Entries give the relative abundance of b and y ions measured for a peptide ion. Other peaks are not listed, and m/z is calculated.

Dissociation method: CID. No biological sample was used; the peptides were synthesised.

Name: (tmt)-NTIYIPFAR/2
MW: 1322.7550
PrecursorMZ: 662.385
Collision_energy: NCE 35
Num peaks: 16
245.642 6 y4++
246.156 1 y2
344.213 15 b1
393.224 1 y3
445.261 19 b2
490.277 30 y4
558.345 23 b3
603.361 12 y5
721.408 64 b4
766.425 43 y6
834.492 100 b5
879.509 29 y7
931.545 1 b6
980.556 33 y8
1078.613 10 b7
1149.651 15 b8

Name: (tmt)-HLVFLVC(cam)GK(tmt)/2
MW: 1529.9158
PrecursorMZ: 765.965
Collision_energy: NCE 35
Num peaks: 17
367.229 45 b1
376.276 25 y1
433.297 20 y2
480.313 56 b2
578.331 5 b8++
579.382 63 b3
593.328 65 y3
692.396 57 y4
726.450 43 b4
805.480 46 y5
839.534 45 b5
938.602 34 b6
952.549 100 y6
1051.617 72 y7
1098.633 7 b7
1155.655 7 b8
1164.701 48 y8

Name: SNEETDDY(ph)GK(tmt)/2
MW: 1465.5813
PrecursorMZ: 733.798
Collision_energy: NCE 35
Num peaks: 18
331.125 10 b3
376.276 16 y1
433.297 77 y2
453.694 3 y5++
460.167 15 b4
504.218 9 y6++
561.215 12 b5
568.739 8 y7++
633.260 24 y8++
676.327 63 y3
690.282 4 y9++
791.354 63 y4
906.381 80 y5
1007.428 100 y6
1034.299 16 b8
1091.320 6 b9
1136.471 12 y7
1265.514 2 y8

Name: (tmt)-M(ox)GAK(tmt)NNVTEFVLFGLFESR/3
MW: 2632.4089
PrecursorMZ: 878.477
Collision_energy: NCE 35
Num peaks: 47
262.151 8 y2
354.687 1 y6++
377.206 3 b1
391.194 2 y3
431.765 1 b4++
488.786 3 b5++
505.264 2 b3
534.298 1 y9++
538.262 9 y4
545.808 16 b6++
595.342 21 b7++
645.866 15 b8++
651.346 7 y5
672.353 1 y11++
708.367 41 y6
710.387 25 b9++
722.877 3 y12++
772.411 1 y13++
783.921 57 b10++
829.433 6 y14++
833.455 100 b11++
855.436 45 y7
862.522 5 b4
886.454 2 y15++
889.997 29 b12++
963.532 29 b13++
968.520 41 y8
976.565 3 b5
992.042 23 b14++
1048.584 12 b15++
1065.083 3 y16++
1067.588 19 y9
1090.608 5 b6
1100.602 4 y17++
1122.119 6 b16++
1129.113 22 y18++
1186.640 31 b17++
1189.676 2 b7
1214.657 23 y10
1230.156 6 b18++
1290.724 1 b8
1343.699 11 y11
1444.747 20 y12
1543.816 3 y13
1657.858 2 y14
1665.903 2 b11
1771.901 2 y15

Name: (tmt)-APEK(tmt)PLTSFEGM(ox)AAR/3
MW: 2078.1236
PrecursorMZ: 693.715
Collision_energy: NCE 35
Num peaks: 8
301.207 40 b1
442.784 40 b4++
547.852 20 b6++
598.376 20 b7++
776.921 20 y12++
779.948 60 b10++
889.969 100 y14++
953.013 20 b14++

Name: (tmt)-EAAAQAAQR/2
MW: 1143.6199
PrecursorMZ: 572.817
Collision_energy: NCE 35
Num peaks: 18
175.119 35 y1
287.159 5 y5++
303.178 8 y2
322.677 5 y6++
358.196 6 y7++
359.213 77 b1
374.215 10 y3
393.714 4 y8++
430.250 52 b2
445.252 24 y4
501.287 98 b3
644.347 40 y6
700.383 84 b5
715.385 58 y7
771.420 80 b6
786.422 100 y8
842.457 77 b7
970.516 59 b8

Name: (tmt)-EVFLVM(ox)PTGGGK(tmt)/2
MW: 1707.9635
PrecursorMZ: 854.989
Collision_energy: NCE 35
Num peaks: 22
359.213 21 b1
376.276 18 y1
433.297 4 y2
458.281 24 b2
490.319 6 y3
547.340 11 y4
605.350 67 b3
648.388 5 y5
675.886 34 y11++
718.434 55 b4
745.441 100 y6
817.502 97 b5
892.476 47 y7
964.538 50 b6
991.544 23 y8
1104.628 31 y9
1162.638 4 b8
1219.659 2 b9
1251.697 19 y10
1276.681 2 b10
1333.702 8 b11
1350.765 14 y11

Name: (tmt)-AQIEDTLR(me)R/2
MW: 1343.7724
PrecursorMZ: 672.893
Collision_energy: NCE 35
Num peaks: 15
301.207 8 b1
345.236 2 y2
429.266 12 b2
458.764 2 y7++
522.793 3 y8++
542.350 19 b3
559.367 61 y4
585.838 53 b8++
786.419 100 b5
803.437 5 y6
887.467 7 b6
916.521 3 y7
1000.551 9 b7
1044.580 4 y8
1170.668 41 b8

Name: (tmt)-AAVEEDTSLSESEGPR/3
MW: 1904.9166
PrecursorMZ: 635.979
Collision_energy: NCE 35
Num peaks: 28
229.622 5 y4++
272.172 16 y2
273.138 2 y5++
329.193 47 y3
372.244 1 b2
381.175 2 y7++
437.717 5 y8++
458.236 22 y4
471.313 11 b3
481.233 6 y9++
545.268 38 y5
589.270 10 y11++
600.355 17 b4
653.792 7 y12++
674.310 39 y6
718.313 4 y13++
729.398 14 b5
761.342 100 y7
767.847 5 y14++
803.366 2 y15++
844.425 10 b6
874.427 20 y8
945.473 10 b7
961.458 9 y9
1032.505 7 b8
1145.589 11 b9
1232.621 1 b10
1361.663 4 b11

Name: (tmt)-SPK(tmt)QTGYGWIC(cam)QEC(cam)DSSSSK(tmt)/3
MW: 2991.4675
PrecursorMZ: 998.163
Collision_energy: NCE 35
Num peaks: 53
317.202 5 b1
376.276 27 y1
386.260 4 b3++
450.289 2 b4++
463.308 27 y2
500.813 6 b5++
529.324 10 b6++
550.340 18 y3
564.756 2 y8++
610.856 23 b7++
628.785 2 y9++
637.372 23 y4
639.366 42 b8++
708.800 5 y10++
724.404 89 y5
732.406 79 b9++
771.513 7 b3
788.948 53 b10++
839.431 28 y6
858.382 3 y12++
868.963 29 b11++
886.893 8 y13++
899.571 10 b4
932.993 49 b12++
968.424 7 y14++
999.461 2 y7
1000.619 3 b5
1047.459 1 y16++
1057.641 6 b6
1077.529 15 b14++
1111.488 4 y17++
1128.504 35 y8
1135.043 100 b15++
1178.559 16 b16++
1220.704 14 b7
1222.075 13 b17++
1256.563 23 y9
1265.591 6 b18++
1277.725 10 b8
1290.117 2 y18++
1309.107 6 b19++
1338.644 16 y19++
1416.593 41 y10
1463.805 16 b9
1529.677 12 y11
1576.889 13 b10
1715.757 2 y12
1736.919 1 b11
1772.778 6 y13
1864.978 1 b12
1935.841 1 y14
1992.863 2 y15
1994.021 2 b13

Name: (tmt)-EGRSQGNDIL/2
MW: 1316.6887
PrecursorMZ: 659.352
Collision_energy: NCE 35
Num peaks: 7
359.213 2 b1
479.749 2 b7++
480.249 1 y9++
537.262 100 b8++
572.335 2 b3
593.804 12 b9++
959.490 3 y9